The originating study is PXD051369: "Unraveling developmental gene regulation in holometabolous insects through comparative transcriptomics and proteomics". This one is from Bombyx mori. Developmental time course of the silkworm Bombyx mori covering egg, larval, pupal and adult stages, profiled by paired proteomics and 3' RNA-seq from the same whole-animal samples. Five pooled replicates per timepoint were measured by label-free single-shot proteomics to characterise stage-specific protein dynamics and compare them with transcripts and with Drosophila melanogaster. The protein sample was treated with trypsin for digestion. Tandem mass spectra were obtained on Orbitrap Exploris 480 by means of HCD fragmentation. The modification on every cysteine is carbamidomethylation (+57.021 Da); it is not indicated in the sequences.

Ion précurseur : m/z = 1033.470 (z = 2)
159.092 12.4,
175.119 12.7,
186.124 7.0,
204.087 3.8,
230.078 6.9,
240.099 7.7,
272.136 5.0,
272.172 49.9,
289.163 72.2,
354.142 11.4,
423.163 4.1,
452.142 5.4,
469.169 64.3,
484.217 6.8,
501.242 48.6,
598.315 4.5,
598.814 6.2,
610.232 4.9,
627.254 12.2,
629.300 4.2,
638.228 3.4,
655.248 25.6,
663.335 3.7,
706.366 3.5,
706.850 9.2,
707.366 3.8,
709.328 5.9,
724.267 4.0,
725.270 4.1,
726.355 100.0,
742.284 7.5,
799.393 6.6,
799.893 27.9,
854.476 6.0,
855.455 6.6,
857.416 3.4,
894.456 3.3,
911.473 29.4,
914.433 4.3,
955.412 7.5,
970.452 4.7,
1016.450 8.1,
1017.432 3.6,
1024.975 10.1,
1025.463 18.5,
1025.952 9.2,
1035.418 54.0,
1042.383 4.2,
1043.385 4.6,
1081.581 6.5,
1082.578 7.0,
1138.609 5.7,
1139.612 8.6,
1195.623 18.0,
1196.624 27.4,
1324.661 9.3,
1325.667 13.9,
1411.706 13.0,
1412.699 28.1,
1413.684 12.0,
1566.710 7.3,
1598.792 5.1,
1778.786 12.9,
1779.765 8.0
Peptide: (pyro)-QQNDWSEGGGIGKPQPDNR, probability 0.99
Modifications: cyclisation to pyroglutamate on the N-terminus | Monoisotopic mass: 2064.9249 Da | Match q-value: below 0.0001 | Neutral mass: 2064.925 Da | Order taken from the database: Q1-Q2, G12-K13, P16-D17
Fragment matches:
y6	726.36
y2	289.16
b4	469.17
y4	501.24
y8	911.47
b5	655.25
y12	1195.62
y13 13C	1325.67
y14	1411.71
y1	175.12
Imm-W	159.09
a5	627.25
b3	354.14
y13	1324.66
b2	240.10
b6	742.28
y10 13C	1082.58
int GK	186.12
int ND	230.08
y4-NH3	484.22
y15(2+)	799.39
y10	1081.58
y12(2+) 13C	598.81
y6-NH3	709.33
y11	1138.61
b4-NH3	452.14
y2-NH3	272.14
b10 13C	1043.39
y12(2+)	598.32
y5	629.30
b10	1042.38
b6-H2O	724.27
b5-NH3	638.23